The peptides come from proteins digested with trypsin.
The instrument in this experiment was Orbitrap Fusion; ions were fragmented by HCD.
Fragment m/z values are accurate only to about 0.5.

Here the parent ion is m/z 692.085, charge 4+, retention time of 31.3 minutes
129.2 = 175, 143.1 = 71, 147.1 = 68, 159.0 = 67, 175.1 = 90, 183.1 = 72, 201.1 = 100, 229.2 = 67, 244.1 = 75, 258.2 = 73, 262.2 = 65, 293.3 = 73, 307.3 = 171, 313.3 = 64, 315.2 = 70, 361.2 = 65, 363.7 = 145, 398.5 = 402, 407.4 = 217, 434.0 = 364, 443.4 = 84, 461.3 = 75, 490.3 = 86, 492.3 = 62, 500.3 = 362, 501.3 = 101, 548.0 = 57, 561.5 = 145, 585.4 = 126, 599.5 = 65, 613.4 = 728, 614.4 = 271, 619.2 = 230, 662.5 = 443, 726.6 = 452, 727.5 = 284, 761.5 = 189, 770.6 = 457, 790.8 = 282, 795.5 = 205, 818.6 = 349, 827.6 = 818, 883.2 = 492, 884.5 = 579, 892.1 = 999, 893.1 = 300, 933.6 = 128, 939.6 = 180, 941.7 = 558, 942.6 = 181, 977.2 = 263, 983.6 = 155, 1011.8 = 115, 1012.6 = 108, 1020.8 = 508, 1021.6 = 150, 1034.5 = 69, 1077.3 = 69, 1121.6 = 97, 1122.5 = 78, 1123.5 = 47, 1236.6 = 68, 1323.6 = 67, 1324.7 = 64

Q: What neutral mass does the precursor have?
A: The calculation (m/z − 1.00728) × 4 returns 2764.311 Da.

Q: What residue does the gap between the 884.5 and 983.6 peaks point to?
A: A residue mass of 99.1, that of valine (V), matches the observed gap of 99.1.

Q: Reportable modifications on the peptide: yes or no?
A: No modification to report.

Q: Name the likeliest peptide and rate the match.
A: RASQGLISAVENSESDSSEAKEEVSR, 99%

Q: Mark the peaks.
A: 892.1 (y16^2) | 827.6 (y15^2) | 613.4 (b6) | 884.5 (b9) | 941.7 (y17^2) | 1020.8 (y19^2) | 770.6 (y14^2) | 726.6 (b7) | 662.5 (y12^2) | 500.3 (b5) | 818.6 (y7) | 614.4 (b6 isotope) | 977.2 (y18^2) | 619.2 (y5) | 407.4 (b8^2) | 795.5 (b8-H2O) | 761.5 (y14-H2O^2) | 129.2 (a1) | 307.3 (b6^2) | 983.6 (b10) | 363.7 (b7^2) | 561.5 (y10^2) | 585.4 (a6) | 1011.8 (y19-H2O^2) | 501.3 (b5 isotope) | 1121.6 (y10) | 175.1 (y1) | 490.3 (y4) | 1122.5 (y10 isotope) | 244.1 (y2-H2O) | 315.2 (b3) | 1034.5 (y9) | 1077.3 (y20^2) | 1236.6 (y11) | 1323.6 (y12) | 262.2 (y2) | 361.2 (y3) | 1324.7 (y12 isotope) | 492.3 (b10^2)

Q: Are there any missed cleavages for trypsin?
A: Missed sites: 2, after R1 and K21.

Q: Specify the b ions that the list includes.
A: b3, b5, b6, b7, b8, b9 and b10.

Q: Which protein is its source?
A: Telomere-associated protein RIF1 (Rif1, Q6PR54), residues 1526 to 1551.